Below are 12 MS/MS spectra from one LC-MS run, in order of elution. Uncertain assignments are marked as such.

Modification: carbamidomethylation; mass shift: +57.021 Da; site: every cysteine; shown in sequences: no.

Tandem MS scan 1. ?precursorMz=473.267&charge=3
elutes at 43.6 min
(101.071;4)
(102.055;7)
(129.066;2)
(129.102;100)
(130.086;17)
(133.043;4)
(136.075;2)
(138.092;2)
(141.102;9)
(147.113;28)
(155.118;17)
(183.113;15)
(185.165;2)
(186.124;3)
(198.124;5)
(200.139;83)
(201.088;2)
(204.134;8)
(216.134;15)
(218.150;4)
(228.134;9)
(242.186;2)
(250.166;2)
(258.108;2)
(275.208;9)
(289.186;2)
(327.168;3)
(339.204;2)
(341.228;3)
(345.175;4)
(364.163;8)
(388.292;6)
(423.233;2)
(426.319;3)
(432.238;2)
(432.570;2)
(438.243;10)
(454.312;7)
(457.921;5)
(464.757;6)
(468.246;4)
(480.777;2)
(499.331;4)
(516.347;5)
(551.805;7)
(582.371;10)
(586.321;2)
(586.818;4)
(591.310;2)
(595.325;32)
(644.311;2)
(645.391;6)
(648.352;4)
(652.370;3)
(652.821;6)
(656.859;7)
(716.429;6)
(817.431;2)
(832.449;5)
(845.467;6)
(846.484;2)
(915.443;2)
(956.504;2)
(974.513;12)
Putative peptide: NISKEEAEQLKK isolated at M+1 (90%)
Bond coverage: 10 of 11
Peak annotations: 101.071 is imm(Q), 102.055 is imm(E), 129.102 is y1-H2O, 130.086 is y1-NH3, 147.113 is y1, 198.124 is SK-H2O internal, 200.139 is a2, 201.088 is EA internal, 216.134 is SK internal, 228.134 is b2, 242.186 is LK internal, 250.166 is y4-NH3^2, 258.108 is EQ internal, 275.208 is y2, 327.168 is SKE-H2O internal, 345.175 is SKE internal, 388.292 is y3, 423.233 is y7^2, 499.331 is y4-NH3, 516.347 is y4, 551.805 is y9^2, 586.321 is y10-H2O^2, 586.818 is y10-NH3^2, 595.325 is y10^2, 645.391 is y5, 716.429 is y6, 845.467 is y7, 956.504 is y8-H2O, 974.513 is y8

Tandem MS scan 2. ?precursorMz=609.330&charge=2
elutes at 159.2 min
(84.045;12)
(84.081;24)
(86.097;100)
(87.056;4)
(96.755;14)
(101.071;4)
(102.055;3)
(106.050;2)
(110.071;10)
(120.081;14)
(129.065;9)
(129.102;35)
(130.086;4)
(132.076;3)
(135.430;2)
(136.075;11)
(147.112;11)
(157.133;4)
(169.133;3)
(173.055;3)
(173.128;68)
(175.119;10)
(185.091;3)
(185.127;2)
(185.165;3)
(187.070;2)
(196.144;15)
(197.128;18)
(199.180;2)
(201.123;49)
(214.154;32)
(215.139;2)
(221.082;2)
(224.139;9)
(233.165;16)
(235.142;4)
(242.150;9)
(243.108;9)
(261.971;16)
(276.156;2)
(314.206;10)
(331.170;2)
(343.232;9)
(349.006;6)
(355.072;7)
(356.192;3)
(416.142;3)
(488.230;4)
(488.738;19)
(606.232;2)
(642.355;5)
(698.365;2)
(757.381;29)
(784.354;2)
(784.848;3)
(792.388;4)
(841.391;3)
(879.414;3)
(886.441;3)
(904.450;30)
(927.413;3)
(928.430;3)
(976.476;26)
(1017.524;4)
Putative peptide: SIIFN[Deamidated]GNQPVK (99%)
Bond coverage: 6 of 10
Peak annotations: 84.045 is imm(Q-NH3), 84.081 is imm(K-NH3), 86.097 is imm(L/I), 87.056 is imm(N), 101.071 is imm(Q), 120.081 is imm(F), 129.102 is y1-H2O, 130.086 is y1-NH3, 147.112 is y1, 169.133 is PV-CO internal, 173.055 is N[Deamidated]G internal, 173.128 is a2, 197.128 is PV internal, 201.123 is b2, 243.108 is NQ internal, 314.206 is b3, 343.232 is y3, 642.355 is y6, 757.381 is y7, 904.450 is y8, 1017.524 is y9

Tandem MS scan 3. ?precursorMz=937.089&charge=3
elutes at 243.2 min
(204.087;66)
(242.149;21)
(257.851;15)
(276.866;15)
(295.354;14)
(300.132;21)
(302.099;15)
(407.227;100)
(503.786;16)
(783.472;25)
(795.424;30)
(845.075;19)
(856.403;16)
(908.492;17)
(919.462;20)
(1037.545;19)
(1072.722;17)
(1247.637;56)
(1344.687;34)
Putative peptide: AVVDADEGVESAGPDDDEELSTSLPYK isolated at M+1 (60%)
Peak annotations: 302.099 is DAD internal, 407.227 is y3, 795.424 is y7, 856.403 is b9, 908.492 is y8, 1037.545 is y9

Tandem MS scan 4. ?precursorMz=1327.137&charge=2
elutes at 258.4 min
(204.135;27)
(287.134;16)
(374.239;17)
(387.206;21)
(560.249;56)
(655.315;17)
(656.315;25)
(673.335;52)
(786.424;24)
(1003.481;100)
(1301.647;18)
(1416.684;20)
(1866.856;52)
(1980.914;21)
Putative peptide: TGQCLIIGTYEN[Deamidated]GIQPGECSVAVGK isolated at M+1 (90%)
Bond coverage: 9 of 24
Peak annotations: 204.135 is y2, 287.134 is b3, 374.239 is y4, 387.206 is CLI internal, 560.249 is b5, 655.315 is b6-H2O, 656.315 is b6-NH3, 673.335 is b6, 786.424 is b7, 1003.481 is y10, 1301.647 is y13, 1416.684 is y14, 1866.856 is y18

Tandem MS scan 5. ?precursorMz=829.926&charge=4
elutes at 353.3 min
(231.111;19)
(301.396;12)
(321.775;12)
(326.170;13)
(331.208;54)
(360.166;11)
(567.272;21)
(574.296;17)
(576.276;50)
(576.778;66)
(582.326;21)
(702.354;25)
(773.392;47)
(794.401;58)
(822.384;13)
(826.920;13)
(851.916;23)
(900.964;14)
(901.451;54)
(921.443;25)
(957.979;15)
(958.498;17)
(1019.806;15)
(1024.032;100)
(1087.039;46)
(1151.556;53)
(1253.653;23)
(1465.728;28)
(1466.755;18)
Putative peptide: QN[Deamidated]GHEVVGVFTVPDIAGKPDPLAAQAQQDGVR isolated at M+2 (85%)
Bond coverage: 10 of 31
Peak annotations: 326.170 is PDI internal, 331.208 is y3, 574.296 is y5, 576.276 is b11-H2O^2, 576.778 is b11-H2O^2 M+1, 582.326 is PDIAGK internal, 702.354 is y6, 773.392 is y7, 822.384 is b8, 901.451 is y8, 921.443 is b9, 1024.032 is y20^2, 1151.556 is b11-H2O, 1253.653 is y12, 1465.728 is y14

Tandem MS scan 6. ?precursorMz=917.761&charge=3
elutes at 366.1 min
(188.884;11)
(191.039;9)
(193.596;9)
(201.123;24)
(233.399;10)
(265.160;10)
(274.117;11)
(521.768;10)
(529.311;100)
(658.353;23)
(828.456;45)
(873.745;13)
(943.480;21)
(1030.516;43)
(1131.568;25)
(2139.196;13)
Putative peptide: ISYDTDTDSLTNFFTSN[Deamidated]GLEPASVR (90%)
Bond coverage: 7 of 24
Peak annotations: 201.123 is b2, 265.160 is y5^2, 529.311 is y5, 658.353 is y6, 828.456 is y8, 943.480 is y9, 1030.516 is y10, 1131.568 is y11

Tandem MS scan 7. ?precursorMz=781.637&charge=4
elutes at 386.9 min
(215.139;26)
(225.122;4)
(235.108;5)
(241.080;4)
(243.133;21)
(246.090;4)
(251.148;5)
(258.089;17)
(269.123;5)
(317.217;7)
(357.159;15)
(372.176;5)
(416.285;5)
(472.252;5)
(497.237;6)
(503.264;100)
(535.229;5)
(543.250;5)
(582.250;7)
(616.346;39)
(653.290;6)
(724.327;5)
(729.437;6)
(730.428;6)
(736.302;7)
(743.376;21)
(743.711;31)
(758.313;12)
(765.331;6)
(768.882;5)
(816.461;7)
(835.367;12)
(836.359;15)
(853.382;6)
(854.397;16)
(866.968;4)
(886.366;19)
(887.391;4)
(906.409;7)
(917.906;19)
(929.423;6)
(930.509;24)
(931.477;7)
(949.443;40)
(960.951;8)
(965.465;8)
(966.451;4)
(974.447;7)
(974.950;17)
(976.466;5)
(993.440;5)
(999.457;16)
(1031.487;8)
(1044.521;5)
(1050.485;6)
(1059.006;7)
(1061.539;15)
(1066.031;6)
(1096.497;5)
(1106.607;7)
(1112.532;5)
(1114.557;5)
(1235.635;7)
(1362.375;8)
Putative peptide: VKDFCDALPKDCQEQILMNSILPCVK isolated at M+2 (90%)
Bond coverage: 12 of 25
Peak annotations: 246.090 is MN internal, 258.089 is PC internal, 357.159 is PCV internal, 472.252 is b4-H2O, 503.264 is y4, 616.346 is y5, 729.437 is y6, 758.313 is PKDCQE internal, 765.331 is b6, 816.461 is y7, 836.359 is b7, 917.906 is b15^2, 930.509 is y8, 949.443 is b8, 965.465 is y24^3, 974.447 is b16^2, 974.950 is b16^2 M+1, 1044.521 is y9-NH3, 1061.539 is y9

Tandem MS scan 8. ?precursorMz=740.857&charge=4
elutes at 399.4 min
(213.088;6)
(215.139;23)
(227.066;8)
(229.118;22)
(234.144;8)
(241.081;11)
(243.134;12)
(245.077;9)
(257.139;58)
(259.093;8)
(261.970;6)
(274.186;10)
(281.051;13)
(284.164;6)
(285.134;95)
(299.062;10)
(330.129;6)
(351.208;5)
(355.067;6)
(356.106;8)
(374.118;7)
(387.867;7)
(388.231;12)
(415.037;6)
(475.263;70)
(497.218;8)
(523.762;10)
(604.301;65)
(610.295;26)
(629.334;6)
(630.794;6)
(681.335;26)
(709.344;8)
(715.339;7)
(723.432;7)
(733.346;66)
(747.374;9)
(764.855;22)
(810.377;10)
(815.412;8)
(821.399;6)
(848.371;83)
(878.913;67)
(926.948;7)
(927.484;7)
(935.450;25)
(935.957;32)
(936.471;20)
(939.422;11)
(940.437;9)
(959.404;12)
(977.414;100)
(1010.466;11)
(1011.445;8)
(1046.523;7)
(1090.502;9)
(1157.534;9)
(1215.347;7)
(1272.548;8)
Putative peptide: HFPDLAEEAFDKQIDLIEDEESNVR isolated at M+1 (99%)
Bond coverage: 20 of 24
Peak annotations: 213.088 is PD internal, 215.139 is IE-CO internal, 227.066 is ED-H2O internal, 229.118 is DL internal, 241.081 is EE-H2O internal, 243.134 is IE internal, 245.077 is ED internal, 257.139 is a2, 259.093 is EE internal, 274.186 is y2, 285.134 is b2, 330.129 is AEE internal, 356.106 is EDE-H2O internal, 374.118 is EDE internal, 388.231 is y3, 475.263 is y4, 497.218 is b4, 604.301 is y5, 610.295 is b5, 681.335 is b6, 715.339 is y6-H2O, 733.346 is y6, 764.855 is b13^2, 810.377 is b7, 821.399 is b14^2, 848.371 is y7, 878.913 is b15^2, 926.948 is b16-NH3^2, 935.450 is b16^2, 935.957 is b16^2 M+1, 939.422 is b8, 959.404 is y8-H2O, 977.414 is y8, 1010.466 is b9, 1090.502 is y9, 1157.534 is b10, 1272.548 is b11

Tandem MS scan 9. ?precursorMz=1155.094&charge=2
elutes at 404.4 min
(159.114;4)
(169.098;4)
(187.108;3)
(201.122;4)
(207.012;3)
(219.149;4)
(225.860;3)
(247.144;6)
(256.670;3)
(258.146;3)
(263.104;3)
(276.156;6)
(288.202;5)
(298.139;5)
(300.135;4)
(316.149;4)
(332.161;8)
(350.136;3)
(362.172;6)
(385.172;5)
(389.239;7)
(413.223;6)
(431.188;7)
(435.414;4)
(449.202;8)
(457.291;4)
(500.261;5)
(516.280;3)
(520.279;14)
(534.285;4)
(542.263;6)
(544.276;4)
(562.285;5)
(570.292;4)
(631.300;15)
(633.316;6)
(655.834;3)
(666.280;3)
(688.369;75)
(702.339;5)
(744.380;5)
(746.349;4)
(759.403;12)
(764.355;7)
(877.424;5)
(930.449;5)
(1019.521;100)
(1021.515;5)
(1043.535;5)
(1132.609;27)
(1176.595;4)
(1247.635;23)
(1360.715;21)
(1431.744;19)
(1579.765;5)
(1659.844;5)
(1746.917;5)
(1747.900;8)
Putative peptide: VFDSISDLALDIPYAPAMLEK isolated at M+1 (99%)
Bond coverage: 16 of 20
Peak annotations: 169.098 is AP internal, 201.122 is SI internal, 219.149 is a2, 247.144 is b2, 258.146 is y2-H2O, 263.104 is FD internal, 276.156 is y2, 298.139 is DSI-H2O internal, 300.135 is PAM internal, 316.149 is DSI internal, 332.161 is PYA internal, 350.136 is FDS internal, 362.172 is b3, 389.239 is y3, 413.223 is PAML internal, 431.188 is b4-H2O, 449.202 is b4, 520.279 is y4, 542.263 is PAMLE internal, 544.276 is b5-H2O, 562.285 is b5, 631.300 is b6-H2O, 688.369 is y6, 746.349 is b7-H2O, 759.403 is y7, 764.355 is b7, 877.424 is b8, 930.449 is b9-H2O, 1019.521 is y9, 1043.535 is b10-H2O, 1132.609 is y10, 1176.595 is b11, 1247.635 is y11, 1360.715 is y12, 1431.744 is y13, 1659.844 is y15, 1746.917 is y16

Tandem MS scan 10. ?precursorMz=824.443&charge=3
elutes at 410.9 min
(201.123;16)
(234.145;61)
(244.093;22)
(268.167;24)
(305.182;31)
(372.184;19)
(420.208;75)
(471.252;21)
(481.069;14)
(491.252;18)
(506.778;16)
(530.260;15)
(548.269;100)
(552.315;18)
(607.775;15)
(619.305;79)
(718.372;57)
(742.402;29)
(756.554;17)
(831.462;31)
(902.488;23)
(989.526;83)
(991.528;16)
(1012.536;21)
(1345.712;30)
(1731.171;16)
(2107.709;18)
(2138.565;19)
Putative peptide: ATLNAVTAAQAIGGEISALVAGAN[Deamidated]ASK isolated at M+1 (85%)
Bond coverage: 14 of 26
Peak annotations: 201.123 is VT internal, 234.145 is y2, 244.093 is GGE internal, 268.167 is b3-H2O, 305.182 is y3, 372.184 is TAAQ internal, 420.208 is y4, 471.252 is b5, 491.252 is y5, 530.260 is y6-H2O, 548.269 is y6, 552.315 is b6-H2O, 619.305 is y7, 718.372 is y8, 742.402 is b8, 831.462 is y9, 902.488 is y10, 989.526 is y11, 991.528 is y22-H2O^2, 1012.536 is b11, 1345.712 is y15

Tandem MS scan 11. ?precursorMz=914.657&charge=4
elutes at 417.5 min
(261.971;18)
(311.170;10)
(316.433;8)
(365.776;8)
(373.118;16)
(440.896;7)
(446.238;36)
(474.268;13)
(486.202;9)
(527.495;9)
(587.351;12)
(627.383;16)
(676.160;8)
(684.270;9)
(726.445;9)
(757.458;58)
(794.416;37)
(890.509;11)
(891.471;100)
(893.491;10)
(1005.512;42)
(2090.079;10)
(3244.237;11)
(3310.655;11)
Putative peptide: SEPCDLMFFGSDDNFENIMTGLQNPPVEFFR isolated at M+2 (55%)
Peak annotations: 373.118 is PCD internal, 446.238 is y7^2, 486.202 is PCDL internal, 684.270 is b6-H2O, 794.416 is y6, 891.471 is y7, 1005.512 is y8

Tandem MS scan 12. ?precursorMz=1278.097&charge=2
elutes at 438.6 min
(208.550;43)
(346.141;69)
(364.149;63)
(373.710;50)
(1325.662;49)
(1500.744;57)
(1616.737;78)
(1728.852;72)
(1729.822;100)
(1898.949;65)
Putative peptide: DFTYEGILDFIEEETLTDFTR isolated at M+1 (60%)
Peak annotations: 346.141 is b3-H2O, 364.149 is b3, 1500.744 is y12, 1728.852 is y14, 1898.949 is y16

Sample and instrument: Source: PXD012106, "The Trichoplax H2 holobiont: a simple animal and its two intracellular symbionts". Organism of origin: Trichoplax sp. H2. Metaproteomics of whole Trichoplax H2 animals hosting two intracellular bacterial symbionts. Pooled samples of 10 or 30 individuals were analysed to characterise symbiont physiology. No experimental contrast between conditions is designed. FASP digestion of pooled Trichoplax (10 or 30 animals), 0.8-3 ug peptide, nanoLC 75 cm C18 column with 460 min gradient, Q Exactive Plus. The sample: material: whole animals. Digestion was done with trypsin. For these spectra the fragmentation method was HCD.